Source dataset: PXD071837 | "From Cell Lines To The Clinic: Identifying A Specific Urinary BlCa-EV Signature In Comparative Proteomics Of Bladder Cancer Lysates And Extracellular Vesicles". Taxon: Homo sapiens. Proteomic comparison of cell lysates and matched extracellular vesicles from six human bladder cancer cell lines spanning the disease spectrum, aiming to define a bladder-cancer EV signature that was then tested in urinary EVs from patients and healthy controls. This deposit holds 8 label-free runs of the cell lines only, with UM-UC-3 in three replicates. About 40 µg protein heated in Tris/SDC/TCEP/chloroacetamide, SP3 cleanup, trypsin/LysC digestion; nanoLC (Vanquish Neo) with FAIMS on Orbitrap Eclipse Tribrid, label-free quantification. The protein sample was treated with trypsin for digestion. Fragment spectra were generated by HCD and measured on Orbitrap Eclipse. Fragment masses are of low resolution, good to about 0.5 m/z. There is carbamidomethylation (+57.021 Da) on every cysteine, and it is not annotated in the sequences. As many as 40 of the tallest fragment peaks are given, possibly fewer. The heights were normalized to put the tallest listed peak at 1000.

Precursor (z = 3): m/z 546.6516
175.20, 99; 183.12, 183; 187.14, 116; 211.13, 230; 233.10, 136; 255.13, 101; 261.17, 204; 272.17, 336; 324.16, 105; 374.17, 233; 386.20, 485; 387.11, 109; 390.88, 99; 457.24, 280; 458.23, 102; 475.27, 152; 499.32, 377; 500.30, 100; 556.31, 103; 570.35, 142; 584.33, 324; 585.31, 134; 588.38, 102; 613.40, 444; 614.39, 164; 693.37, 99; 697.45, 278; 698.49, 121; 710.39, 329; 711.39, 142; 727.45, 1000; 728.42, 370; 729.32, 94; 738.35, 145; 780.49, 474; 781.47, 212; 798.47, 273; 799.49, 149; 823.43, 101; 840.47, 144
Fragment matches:
- 175.20: y1+ +R
- 272.17: y2+ +P
- 386.20: y3+ +N
- 499.32: y4+ +L
- 613.40: y5+ +N
- 727.45: y6+ +N
- 840.47: y7+ +I
- 211.13: b2+ +LP
- 324.16: b3+ +I
- 584.33: b5+ +PY
- 697.45: b6+ +I
- 798.47: b7+ +T
- 570.35: b10++ +INN
- 255.13: y2-NH3+
- 710.39: y6-NH3+
- 823.43: y7-NH3+
- 780.49: b7-H2O+
- 390.88: b7-H2O++
- 183.12: a2+
- 556.31: a5+
- 387.11: y3+ 13C
- 500.30: y4+ 13C
- 585.31: b5+ 13C
- 614.39: y5+ 13C
- 698.49: b6+ 13C
- 711.39: y6-NH3+ 13C
- 728.42: y6+ 13C
- 781.47: b7-H2O+ 13C
- 799.49: b7+ 13C
Possible peptides:
1. LPIPYITINNLNPR (99%)
Modifications: none; Molecular formula: C76H124N20O20; Share of listed intensity explained: 81%; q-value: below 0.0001; Protein: Pregnancy-specific beta-1-glycoprotein 9 (PSG9, Q00887); Protein positions: 239-252; Organism: Homo sapiens; Residues the ladder does not order: L1-P2, P4-Y5